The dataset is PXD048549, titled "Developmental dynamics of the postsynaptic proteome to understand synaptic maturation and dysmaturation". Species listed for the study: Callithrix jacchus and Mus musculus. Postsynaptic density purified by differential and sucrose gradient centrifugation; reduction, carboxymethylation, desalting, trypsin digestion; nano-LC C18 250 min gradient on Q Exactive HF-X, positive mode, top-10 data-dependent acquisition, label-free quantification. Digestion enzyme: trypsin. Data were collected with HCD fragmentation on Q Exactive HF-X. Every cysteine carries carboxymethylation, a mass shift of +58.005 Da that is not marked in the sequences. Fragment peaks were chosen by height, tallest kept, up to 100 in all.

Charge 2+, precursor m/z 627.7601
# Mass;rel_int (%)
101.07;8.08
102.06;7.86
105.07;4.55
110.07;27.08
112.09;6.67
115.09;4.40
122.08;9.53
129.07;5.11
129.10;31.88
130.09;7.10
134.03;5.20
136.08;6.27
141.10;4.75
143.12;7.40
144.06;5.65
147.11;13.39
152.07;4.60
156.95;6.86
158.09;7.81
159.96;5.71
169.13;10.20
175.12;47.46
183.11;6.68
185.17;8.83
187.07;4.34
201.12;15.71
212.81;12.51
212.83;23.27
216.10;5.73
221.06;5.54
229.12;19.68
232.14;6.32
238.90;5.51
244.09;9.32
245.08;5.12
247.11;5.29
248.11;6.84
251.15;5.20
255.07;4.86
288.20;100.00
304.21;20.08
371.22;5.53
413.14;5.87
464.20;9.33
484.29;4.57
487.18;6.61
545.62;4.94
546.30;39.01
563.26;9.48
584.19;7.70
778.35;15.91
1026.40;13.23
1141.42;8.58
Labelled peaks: 175.12 y1; 229.12 b2; 778.35 y6; 201.12 a2; 1026.40 y8; 563.26 y4; 464.20 y3; 1141.42 y9; 101.07 immonium Q; 158.09 y1-NH3; 112.09 immonium R-NH3
Leading candidate: IDSCSQVCQR
Confidence: 99%
Modifications: only the fixed ones
Elemental formula: C47H79N15O21S2
Monoisotopic mass: 1253.5016 Da
Share of listed intensity explained: 25%
Cleavages seen: 6 of 9
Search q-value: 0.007
Taxon: Callithrix jacchus
Observed mass: 1253.506 Da